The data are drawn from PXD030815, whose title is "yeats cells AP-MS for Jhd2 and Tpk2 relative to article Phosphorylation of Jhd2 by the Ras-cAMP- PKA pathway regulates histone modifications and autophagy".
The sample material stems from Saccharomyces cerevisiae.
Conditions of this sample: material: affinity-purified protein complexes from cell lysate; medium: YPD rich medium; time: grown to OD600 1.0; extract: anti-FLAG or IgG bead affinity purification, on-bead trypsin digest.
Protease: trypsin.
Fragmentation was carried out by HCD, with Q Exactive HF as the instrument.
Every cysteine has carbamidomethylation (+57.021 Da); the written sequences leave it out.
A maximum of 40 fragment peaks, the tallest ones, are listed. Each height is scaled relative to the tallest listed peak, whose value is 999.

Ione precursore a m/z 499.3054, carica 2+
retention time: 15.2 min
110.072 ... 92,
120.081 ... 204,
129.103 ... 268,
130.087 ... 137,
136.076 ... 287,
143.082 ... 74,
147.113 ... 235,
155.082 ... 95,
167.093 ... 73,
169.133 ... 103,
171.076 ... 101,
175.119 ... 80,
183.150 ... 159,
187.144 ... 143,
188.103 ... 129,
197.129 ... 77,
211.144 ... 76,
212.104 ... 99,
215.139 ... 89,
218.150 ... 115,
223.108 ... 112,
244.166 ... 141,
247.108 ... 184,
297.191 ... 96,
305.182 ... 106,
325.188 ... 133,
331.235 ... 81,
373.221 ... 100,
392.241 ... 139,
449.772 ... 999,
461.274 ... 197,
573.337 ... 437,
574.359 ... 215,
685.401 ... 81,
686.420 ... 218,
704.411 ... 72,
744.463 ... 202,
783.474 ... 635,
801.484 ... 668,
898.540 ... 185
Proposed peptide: VPGGLIGVGTK
P(correct): 0.99
Elemental formula: C45H80N12O13
Calculated monoisotopic mass: 996.5968 Da
Precursor mass error: -0.5 ppm
Explained intensity: 59%
Organism: Saccharomyces cerevisiae
Neutral mass: 996.596 Da
Specificity: one end was not made by the enzyme
Marked peaks: 147.11 -> y_1, 305.18 -> y_3, 461.27 -> y_5, 574.36 -> y_6, 744.46 -> y_8, 801.48 -> y_9, 898.54 -> y_10, 449.77 -> y_10++, 197.13 -> b_2, 129.10 -> y_1-H2O, 130.09 -> y_1-NH3, 783.47 -> y_9-H2O, 392.24 -> y_9-H2O++, 169.13 -> a_2, 155.08 -> internal-PG, 212.10 -> internal-PGG, 325.19 -> internal-PGGL